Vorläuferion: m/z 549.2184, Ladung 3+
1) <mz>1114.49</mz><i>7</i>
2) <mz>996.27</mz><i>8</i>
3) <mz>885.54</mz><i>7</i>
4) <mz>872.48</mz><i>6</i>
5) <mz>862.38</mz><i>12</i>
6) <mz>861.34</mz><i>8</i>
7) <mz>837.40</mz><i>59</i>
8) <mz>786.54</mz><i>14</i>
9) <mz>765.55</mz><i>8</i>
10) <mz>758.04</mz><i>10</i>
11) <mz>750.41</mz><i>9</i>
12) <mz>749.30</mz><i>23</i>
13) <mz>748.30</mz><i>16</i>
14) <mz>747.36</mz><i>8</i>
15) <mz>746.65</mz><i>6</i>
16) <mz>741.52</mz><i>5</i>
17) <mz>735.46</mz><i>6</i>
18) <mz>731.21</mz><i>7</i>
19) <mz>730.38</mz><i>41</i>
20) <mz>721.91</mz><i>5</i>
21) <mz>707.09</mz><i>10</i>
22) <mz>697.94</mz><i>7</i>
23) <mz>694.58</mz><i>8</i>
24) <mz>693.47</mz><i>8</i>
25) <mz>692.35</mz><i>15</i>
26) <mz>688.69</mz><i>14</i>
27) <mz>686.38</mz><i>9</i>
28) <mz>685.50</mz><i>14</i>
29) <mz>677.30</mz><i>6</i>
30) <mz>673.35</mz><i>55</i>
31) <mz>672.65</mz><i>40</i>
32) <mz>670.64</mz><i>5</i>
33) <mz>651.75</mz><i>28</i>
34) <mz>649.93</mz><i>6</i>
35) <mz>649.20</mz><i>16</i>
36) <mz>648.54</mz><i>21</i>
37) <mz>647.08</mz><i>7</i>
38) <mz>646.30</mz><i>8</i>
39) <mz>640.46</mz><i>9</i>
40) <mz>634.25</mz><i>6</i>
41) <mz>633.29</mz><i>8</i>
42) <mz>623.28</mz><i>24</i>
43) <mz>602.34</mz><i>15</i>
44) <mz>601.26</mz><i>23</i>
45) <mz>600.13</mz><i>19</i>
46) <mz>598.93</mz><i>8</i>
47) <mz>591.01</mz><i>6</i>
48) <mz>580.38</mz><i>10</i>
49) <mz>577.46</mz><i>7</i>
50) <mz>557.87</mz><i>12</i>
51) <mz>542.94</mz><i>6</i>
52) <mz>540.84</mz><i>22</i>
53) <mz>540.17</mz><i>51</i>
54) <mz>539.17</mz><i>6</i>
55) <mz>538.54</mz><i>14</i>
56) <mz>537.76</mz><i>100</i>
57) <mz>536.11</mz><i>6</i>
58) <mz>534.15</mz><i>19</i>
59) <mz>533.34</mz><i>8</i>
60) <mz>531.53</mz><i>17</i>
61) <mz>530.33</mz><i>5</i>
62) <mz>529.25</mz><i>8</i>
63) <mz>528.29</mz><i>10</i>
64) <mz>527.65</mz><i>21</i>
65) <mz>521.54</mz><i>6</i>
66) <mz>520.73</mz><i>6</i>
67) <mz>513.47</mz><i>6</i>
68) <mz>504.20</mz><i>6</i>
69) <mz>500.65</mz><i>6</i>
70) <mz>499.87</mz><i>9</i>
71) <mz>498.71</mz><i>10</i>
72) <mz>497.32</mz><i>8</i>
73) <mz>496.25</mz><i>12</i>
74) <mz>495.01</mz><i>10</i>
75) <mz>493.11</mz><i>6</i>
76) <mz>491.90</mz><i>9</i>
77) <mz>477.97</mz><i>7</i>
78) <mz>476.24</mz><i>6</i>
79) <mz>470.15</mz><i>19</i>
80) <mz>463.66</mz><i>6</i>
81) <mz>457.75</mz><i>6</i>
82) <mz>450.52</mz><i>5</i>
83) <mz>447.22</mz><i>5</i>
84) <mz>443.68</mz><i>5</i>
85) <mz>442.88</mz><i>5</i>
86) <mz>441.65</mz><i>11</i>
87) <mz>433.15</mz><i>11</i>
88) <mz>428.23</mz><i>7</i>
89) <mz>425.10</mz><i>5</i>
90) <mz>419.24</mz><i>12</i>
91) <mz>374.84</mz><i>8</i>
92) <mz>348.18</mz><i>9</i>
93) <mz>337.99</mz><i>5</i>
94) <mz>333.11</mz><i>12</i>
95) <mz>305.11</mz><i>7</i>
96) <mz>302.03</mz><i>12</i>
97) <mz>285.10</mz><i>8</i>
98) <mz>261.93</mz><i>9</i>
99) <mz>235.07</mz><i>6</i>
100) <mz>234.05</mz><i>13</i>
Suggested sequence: WDVMDHDNYYC(+57.02)K
How sure: near certain
Explained intensity: 14%
Observed mass: 1644.633 Da
Order not fixed by the main ion series: D5-H6, Y10-K12
Interpreted peaks:
m/z 302.03: b2
m/z 470.15: y3
m/z 557.87: y8(2+)
m/z 623.28: y9(2+)
m/z 633.29: y4
m/z 672.65: y10(2+)
m/z 730.38: y11(2+)
m/z 747.36: y5
m/z 862.38: y6
m/z 1114.49: y8

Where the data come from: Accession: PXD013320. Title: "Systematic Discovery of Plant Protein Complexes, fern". The sample was taken from Ceratopteris richardii. Peptides were generated by digestion with trypsin. For these measurements the instrument was Orbitrap Fusion. The fragment scans are low resolution (about ±0.5 m/z).